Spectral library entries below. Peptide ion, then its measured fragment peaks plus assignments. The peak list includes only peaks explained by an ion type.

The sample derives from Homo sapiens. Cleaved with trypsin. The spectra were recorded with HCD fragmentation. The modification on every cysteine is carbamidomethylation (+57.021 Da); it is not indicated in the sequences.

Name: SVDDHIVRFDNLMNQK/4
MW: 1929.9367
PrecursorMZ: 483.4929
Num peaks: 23
101.071 11 imm(Q)
104.053 10 imm(M)
110.072 16 imm(H)
120.081 15 imm(F)
129.102 38 y1-18
130.086 18 y1-17
147.113 39 y1
159.113 100 a2
187.108 12 b2
251.150 6 internal HI
258.144 21 y2-17
368.120 17 internal DDH
389.217 8 y3
505.602 19 y12^3
520.257 9 y4
543.942 8 y13^3
582.286 30 y14^3
615.307 5 y15^3
615.643 9 y15^3 13C
632.830 20 y10^2
649.809 10 b11^2
650.312 13 b11^2 13C
689.368 16 y11^2
Confidence: almost certain